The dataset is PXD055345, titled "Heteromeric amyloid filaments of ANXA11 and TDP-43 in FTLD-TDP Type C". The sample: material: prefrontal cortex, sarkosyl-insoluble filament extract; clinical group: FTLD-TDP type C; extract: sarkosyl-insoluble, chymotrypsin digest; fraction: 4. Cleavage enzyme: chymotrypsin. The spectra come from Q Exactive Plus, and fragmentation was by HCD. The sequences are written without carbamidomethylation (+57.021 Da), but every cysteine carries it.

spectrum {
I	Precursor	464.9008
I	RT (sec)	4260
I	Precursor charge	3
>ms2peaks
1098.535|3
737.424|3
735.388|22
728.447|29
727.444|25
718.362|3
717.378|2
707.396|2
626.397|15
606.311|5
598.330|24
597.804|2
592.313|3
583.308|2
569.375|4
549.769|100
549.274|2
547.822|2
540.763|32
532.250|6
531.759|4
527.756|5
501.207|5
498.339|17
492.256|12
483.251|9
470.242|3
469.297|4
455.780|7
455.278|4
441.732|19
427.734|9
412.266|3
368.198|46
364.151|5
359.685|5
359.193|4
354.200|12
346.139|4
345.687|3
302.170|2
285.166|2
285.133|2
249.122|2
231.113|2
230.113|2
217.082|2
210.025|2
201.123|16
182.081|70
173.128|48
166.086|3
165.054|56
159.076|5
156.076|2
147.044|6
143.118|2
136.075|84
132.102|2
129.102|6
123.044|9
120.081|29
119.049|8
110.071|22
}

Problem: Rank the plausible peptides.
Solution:
1. QRALEHFTDLY	0.99

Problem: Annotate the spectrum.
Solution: 182.08 y1+ | 285.17 b2+ | 598.33 b5+ | 735.39 b6+ | 368.20 b6++ | 441.73 b7++ | 492.26 b8++ | 1098.54 b9+ | 549.77 b9++ | 606.31 b10++ | 717.38 b6-H2O+ | 718.36 b6-NH3+ | 359.19 b6-H2O++ | 359.69 b6-NH3++ | 483.25 b8-H2O++ | 540.76 b9-H2O++ | 597.80 b10-NH3++ | 707.40 a6+ | 217.08 internal TD | 231.11 internal FT-H2O | 249.12 internal FT | 285.13 internal HF | 346.14 internal FTD-H2O | 364.15 internal FTD | 501.21 internal HFTD | 110.07 H immonium | 120.08 F immonium | 136.08 Y immonium

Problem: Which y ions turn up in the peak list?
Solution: y1.

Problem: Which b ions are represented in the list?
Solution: b2, b5, b6, b7, b8, b9 and b10.